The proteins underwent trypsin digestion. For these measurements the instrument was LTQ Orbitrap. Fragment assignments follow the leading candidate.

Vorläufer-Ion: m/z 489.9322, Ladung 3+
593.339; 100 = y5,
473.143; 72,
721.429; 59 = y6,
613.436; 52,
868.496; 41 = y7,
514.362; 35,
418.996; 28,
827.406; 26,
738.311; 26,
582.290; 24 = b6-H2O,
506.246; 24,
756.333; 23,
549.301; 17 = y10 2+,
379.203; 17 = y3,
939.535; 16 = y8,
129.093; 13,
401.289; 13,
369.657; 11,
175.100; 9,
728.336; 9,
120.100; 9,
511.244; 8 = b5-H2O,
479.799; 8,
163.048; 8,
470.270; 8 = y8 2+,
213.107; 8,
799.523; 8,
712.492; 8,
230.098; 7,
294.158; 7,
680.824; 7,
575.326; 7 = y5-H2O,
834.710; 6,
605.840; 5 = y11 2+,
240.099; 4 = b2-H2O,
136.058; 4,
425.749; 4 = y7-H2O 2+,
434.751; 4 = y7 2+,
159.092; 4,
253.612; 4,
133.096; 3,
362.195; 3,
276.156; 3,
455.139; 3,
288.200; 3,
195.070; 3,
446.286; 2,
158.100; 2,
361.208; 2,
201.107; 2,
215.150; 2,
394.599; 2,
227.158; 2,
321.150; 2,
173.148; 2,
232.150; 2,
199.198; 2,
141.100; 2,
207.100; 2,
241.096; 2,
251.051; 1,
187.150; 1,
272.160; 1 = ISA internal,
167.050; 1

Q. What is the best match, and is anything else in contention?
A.
#1 QEISAAFKTLFGR, probability 0.99

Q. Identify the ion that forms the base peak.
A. The signal at m/z 593.339 is annotated y5: the last 5 residues (TLFGR), charge 1+.

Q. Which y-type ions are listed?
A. y3, y5, y6, y7, y8, y10 and y11.

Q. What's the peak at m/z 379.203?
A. The ion y3 gives the peak at m/z 379.203; it corresponds to the last 3 residues (FGR), charge 1+.

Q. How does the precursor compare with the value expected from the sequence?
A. Taking 489.9367 as the calculated m/z, the error equals -9.1 ppm.